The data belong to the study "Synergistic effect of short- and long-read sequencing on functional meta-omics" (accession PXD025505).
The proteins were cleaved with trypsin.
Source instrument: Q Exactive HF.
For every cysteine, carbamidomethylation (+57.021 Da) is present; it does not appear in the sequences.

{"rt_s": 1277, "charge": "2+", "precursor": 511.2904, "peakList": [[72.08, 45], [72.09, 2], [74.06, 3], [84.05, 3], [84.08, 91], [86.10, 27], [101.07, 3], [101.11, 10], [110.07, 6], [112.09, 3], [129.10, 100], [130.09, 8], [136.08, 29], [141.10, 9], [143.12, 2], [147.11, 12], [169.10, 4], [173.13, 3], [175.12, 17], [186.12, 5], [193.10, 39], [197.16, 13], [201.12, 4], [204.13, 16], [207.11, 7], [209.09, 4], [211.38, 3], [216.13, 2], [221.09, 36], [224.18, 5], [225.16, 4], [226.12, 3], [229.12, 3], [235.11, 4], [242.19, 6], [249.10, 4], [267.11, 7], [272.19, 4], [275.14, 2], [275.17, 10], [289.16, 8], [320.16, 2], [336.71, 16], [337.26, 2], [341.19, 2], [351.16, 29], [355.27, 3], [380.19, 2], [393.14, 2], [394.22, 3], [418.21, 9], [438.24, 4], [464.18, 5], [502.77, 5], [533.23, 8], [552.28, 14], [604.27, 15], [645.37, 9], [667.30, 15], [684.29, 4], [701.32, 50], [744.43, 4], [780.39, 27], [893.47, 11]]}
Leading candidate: KLIDGGYAGK - 90%
PTMs: none
Theoretical neutral mass: 1020.5604 Da
Error: +5.7 ppm
Neutral mass: 1020.566 Da
What each peak is: {"84.08": "imm(K-NH3)", "86.10": "imm(L/I)", "101.11": "a1", "129.10": "y1-H2O", "130.09": "y1-NH3", "136.08": "imm(Y)", "147.11": "y1", "186.12": "y2-H2O", "204.13": "y2", "224.18": "b2-H2O", "225.16": "b2-NH3", "242.19": "b2", "275.17": "y3", "337.26": "b3-H2O", "355.27": "b3", "393.14": "int. DGGY", "438.24": "y4", "502.77": "prec-NH3++", "552.28": "y6", "667.30": "y7", "780.39": "y8", "893.47": "y9"}
Probable co-eluting peptide: GYVPADENR, charge 2, m/z 510.74; its peaks: y1 175.12, b2 221.09, y2 289.16, b3 320.16, y3 418.21, y4 533.23, y5 604.27, y6 701.32